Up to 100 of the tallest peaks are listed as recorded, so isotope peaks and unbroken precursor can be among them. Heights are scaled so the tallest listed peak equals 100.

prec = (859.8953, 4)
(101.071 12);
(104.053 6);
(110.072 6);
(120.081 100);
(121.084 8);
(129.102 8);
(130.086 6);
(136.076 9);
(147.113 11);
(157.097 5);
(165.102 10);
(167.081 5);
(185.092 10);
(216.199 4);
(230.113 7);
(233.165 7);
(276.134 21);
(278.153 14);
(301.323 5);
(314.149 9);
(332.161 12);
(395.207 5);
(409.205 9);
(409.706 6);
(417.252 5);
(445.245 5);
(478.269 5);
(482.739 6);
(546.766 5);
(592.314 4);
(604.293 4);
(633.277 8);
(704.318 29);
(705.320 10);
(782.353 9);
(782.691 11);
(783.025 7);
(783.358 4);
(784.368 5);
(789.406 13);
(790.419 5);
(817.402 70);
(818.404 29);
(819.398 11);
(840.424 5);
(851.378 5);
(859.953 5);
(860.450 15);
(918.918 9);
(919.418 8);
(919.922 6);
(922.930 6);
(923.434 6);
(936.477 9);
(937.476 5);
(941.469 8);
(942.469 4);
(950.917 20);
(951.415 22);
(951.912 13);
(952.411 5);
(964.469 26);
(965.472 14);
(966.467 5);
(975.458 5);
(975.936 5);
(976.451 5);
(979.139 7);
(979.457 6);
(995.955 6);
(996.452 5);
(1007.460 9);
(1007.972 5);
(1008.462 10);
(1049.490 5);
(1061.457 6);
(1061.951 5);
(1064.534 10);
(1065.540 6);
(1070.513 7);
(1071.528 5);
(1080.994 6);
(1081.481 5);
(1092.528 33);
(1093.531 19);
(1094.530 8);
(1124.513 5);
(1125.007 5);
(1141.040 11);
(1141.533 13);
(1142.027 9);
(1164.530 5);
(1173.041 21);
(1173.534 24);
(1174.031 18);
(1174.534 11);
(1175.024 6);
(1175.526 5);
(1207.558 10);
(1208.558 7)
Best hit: FRCPEALFQPSFLGM[+15.9949]ESCGIHETTFNSIMK - 90%
Mods: oxidation on M15 | Chemical formula: C152H230N38O45S4 | Theoretical neutral mass: 3435.5760 Da | Precursor error: -7.0 ppm | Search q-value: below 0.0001 | Precursor neutral mass: 3435.552 Da | Residues whose order the peaks leave open: F1-E5, G14-E16, S17-I20, T24-F25, S27-I28
Peak identities:
120.081 imm(F)
817.402 b7
1092.528 b9
704.318 b6
818.404 b7 13C
964.469 b8
1173.534 y21^2+ 13C
951.415 y17^2+ 13C
1173.041 y21^2+
276.134 int. FQ
950.917 y17^2+
1093.531 b9 13C
1174.031 y21^2+ 13C2
278.153 y2
965.472 b8 13C
951.912 y17^2+ 13C2
1141.533 y21-CH4SO^2+ 13C
789.406 a7
332.161 int. PSF
101.071 imm(Q)
147.113 y1
1141.040 y21-CH4SO^2+
782.691 y21^3+ 13C
1174.534 y21^2+ 13C3
185.092 int. PS
1064.534 a9
705.320 b6 13C
1207.558 y10
1142.027 y21-CH4SO^2+ 13C2
409.205 b7^2+
936.477 a8
918.918 y17-CH4SO^2+
1007.460 y18^2+
314.149 int. PSF-H2O
782.353 y21^3+
919.418 y17-CH4SO^2+ 13C
129.102 y1-H2O
941.469 y8
121.084 imm(F) 13C
1094.530 b9 13C2
633.277 b5
1070.513 y9
783.025 y21^3+ 13C2
1208.558 y10 13C
104.053 imm(M)
919.922 y17-CH4SO^2+ 13C2
130.086 y1-NH3
482.739 b8^2+
110.072 imm(H)
1080.994 y19^2+
409.706 b7^2+ 13C
1065.540 a9 13C
157.097 int. PS-CO
966.467 b8 13C2
952.411 y17^2+ 13C3
478.269 y4
1124.513 y20^2+
167.081 int. PS-H2O
784.368 y14^2+
975.458 y18-CH4SO^2+
1125.007 y20^2+ 13C
840.424 y7
937.476 a8 13C
445.245 int. PSFL
1164.530 y21-NH3^2+
546.766 b9^2+
592.314 y5
783.358 y21^3+ 13C3
604.293 y10^2+
942.469 y8 13C

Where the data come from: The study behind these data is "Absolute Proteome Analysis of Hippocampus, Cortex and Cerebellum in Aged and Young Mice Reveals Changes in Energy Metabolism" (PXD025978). This sample is of Mus musculus origin. Sample details: strain: C57BL/10J; extract: SDS lysate, MED FASP LysC and trypsin digest. Digestion enzyme: trypsin. MS instrument: Q Exactive HF | fragmentation: HCD.